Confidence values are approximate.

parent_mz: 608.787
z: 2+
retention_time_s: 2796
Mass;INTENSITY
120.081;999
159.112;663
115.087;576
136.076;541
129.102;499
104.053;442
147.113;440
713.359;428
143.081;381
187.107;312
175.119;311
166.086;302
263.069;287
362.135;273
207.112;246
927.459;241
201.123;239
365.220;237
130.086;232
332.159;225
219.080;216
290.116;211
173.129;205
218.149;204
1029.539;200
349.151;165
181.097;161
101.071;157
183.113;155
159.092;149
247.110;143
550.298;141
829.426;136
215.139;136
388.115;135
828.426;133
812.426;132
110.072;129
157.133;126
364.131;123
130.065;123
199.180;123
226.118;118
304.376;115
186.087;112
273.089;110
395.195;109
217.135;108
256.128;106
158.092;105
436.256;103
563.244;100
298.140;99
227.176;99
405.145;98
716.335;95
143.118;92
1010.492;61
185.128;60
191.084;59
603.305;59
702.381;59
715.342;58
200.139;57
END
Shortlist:
1. [Carbamyl]-VM[Oxidation]DVYNAFAK 0.85
Mods: carbamylation on the N-terminus and oxidation on M2
Bonds covered: 9 of 9
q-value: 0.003
Source protein: Peridinin-chlorophyll a-binding protein (PCP, A0A2U8YM09)
Residues: 319-328
Order not shown by the fragments: none
Ions assigned: imm(M) at 104.053, a1 at 115.087, imm(F) at 120.081, y1-18 at 129.102, y1-17 at 130.086, imm(Y) at 136.076, b1 at 143.081, y1 at 147.113, int. NA-28 at 158.092, int. NA at 186.087, y2-18 at 200.139, y2-17 at 201.123, y2 at 218.149, b2-64 at 226.118, int. M[Oxidation]D at 263.069, b2 at 290.116, int. YNA at 349.151, int. M[Oxidation]DV at 362.135, y3 at 365.220, b3 at 405.145, y4 at 436.256, y5 at 550.298, y6 at 713.359, y7 at 812.426, y8 at 927.459, y9-64 at 1010.492

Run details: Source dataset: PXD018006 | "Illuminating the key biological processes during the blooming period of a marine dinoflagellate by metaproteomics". The sample is from Prorocentrum donghaiense. Sample details: material: cells (field phytoplankton); setting: coastal sea, dinoflagellate bloom area; extract: tryptic peptides, high-pH reversed-phase fraction. Digest: trypsin. Fragmentation: HCD; instrument: Q Exactive HF.